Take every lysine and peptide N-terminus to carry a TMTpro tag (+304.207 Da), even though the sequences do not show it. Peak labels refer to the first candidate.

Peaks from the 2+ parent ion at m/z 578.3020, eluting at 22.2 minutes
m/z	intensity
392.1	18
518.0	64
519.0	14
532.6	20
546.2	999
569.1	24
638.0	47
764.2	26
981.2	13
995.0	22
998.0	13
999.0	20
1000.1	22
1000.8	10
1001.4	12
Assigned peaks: y4 = 518.0, b3 +M[Oxidation]AD = 638.0, b6 +TLE = 981.2, prec-18(2+) = 569.1, y4+i = 519.0
Peptide: M[Oxidation]ADTLER
Chance of being right: 90%
Formula: C41[13C]7H83N11[15N]2O17S
Calculated mass: 1154.5926 Da
Precursor error: -2.7 ppm
Intensity explained: 12%
Bond coverage: 2 of 6
Neutral mass: 1154.589 Da
Residues the ladder does not order: M1-D3, T4-E6

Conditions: Sample origin: Bacillus phage SPO1. Recorded for this sample: material: phage-infected cell lysate; extract: soluble protein after heat treatment (PISA); multiplexed conditions: buffer control, 3′3′-cGAMP 200 µM, 3′3′-cGG 200 µM; heat gradient 48–58 °C. The protease used was trypsin. MS/MS on Orbitrap Eclipse, fragmentation by CID. The fragment scans are low resolution (about ±0.5 m/z).